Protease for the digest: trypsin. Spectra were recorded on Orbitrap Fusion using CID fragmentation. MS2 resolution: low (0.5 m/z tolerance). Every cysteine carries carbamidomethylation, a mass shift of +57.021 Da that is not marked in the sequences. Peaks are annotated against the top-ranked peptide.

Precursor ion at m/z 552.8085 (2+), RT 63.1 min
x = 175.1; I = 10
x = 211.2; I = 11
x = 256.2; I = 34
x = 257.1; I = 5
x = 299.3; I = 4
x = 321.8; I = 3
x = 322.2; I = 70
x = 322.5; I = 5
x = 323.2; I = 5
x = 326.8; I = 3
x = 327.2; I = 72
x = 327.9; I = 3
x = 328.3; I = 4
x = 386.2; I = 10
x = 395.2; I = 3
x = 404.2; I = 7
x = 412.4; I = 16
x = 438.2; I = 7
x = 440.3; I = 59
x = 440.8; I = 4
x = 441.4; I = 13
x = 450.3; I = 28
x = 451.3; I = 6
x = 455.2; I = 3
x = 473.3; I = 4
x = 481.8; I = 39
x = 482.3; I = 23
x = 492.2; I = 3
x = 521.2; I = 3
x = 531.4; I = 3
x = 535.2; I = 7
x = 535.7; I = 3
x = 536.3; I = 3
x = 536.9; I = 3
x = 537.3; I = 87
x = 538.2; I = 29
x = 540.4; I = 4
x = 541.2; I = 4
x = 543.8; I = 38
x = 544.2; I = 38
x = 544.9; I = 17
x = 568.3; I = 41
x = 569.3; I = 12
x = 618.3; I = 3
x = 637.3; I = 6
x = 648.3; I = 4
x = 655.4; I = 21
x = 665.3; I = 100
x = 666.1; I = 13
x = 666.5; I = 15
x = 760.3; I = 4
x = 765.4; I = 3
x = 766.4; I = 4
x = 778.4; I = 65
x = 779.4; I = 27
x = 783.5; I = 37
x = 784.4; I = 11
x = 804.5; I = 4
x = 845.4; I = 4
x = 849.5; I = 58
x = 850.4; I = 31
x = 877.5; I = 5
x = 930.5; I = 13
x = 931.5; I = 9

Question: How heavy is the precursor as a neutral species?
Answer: By the relation M = (m/z − 1.00728) × 2, M is 1103.602 Da.

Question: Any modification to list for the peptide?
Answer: No, nothing to report.

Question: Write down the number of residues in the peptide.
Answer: Residues: 10.

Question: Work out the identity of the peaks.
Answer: 175.1 y1, 256.2 b3, 299.3 a4, 322.2 y2, 327.2 b4, 412.4 a5, 440.3 b5, 450.3 y3, 451.3 y3 iso1, 481.8 y8 2+, 537.3 y4, 538.2 y4 iso1, 543.8 precursor-H2O 2+, 568.3 b6, 569.3 b6 iso1, 637.3 b7-H2O, 648.3 y5-NH3, 655.4 b7, 665.3 y5, 666.1 y5 iso1, 765.4 b8-H2O, 766.4 b8-NH3, 778.4 y6, 779.4 y6 iso1, 783.5 b8, 784.4 b8 iso1, 849.5 y7, 850.4 y7 iso1, 930.5 b9, 931.5 b9 iso1

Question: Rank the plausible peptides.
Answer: AAIALQSQFR, 99%

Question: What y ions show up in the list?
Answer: y1, y2, y3, y4, y5, y6, y7 and y8.

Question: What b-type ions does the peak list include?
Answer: b3, b4, b5, b6, b7, b8 and b9.

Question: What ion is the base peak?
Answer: The annotation at m/z 665.3 is y5, which stands for the last 5 residues (QSQFR), charge 1+.

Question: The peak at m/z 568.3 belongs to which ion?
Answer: At m/z 568.3 the ion is b6, which denotes the first 6 residues (AAIALQ), charge 1+.